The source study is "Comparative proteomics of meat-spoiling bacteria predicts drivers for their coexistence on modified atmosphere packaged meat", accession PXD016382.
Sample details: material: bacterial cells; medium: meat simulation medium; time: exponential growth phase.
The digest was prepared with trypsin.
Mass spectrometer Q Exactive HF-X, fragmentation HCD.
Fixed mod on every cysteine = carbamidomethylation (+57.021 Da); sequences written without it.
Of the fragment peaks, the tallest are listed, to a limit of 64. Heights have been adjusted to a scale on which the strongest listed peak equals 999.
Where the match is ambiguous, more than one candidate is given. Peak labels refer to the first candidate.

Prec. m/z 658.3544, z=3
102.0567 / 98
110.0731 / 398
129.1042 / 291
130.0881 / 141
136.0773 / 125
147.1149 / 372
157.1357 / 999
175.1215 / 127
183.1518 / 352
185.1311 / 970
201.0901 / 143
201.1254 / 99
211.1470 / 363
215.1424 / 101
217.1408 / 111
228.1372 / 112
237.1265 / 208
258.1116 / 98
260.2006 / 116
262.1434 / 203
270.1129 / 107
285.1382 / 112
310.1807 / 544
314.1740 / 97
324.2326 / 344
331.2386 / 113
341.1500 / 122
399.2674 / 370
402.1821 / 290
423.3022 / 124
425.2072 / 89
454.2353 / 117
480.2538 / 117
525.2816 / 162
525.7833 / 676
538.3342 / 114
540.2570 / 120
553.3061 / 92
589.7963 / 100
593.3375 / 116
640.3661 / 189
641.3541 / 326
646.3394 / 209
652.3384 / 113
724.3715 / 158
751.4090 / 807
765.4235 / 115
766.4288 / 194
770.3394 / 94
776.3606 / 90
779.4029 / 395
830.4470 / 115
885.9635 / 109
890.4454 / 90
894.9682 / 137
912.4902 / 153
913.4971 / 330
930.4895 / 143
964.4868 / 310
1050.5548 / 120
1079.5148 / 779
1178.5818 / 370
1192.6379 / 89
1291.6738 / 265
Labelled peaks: 147.1149: y1; 310.1807: y2; 425.2072: y3; 553.3061: y4; 779.4029: y6; 454.2353: y7++; 964.4868: y8; 1079.5148: y9; 540.2570: y9++; 1178.5818: y10; 589.7963: y10++; 1291.6738: y11; 646.3394: y11++; 751.4090: y13++; 830.4470: y15++; 894.9682: y16++; 930.4895: y17++; 185.1311: b2; 314.1740: b3; 129.1042: y1-H2O; 130.0881: y1-NH3; 890.4454: y7-NH3; 885.9635: y16-H2O++; 157.1357: a2; 183.1518: internal-PI-CO; 201.0901: internal-AE; 211.1470: internal-PI; 258.1116: internal-AEG; 324.2326: internal-PIL; 423.3022: internal-PILV; 538.3342: internal-PILVN(+0.98); 102.0567: imm(E); 136.0773: imm(Y)
Proposed peptides:
* LAEGTPILVN(+0.98)GQPEKDYK (confidence 0.99)
PTMs: deamidation on N10; Molecular formula: C88H141N21O30; Explained intensity: 63%; Backbone bonds with an ion: 14 of 17; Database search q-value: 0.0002; Source protein: Aminotransferase (CKN69_10395, A0A7Z8CXB5); Neutral mass: 1972.041 Da; Order taken from the database: G4-T5, P6-I7, P13-E14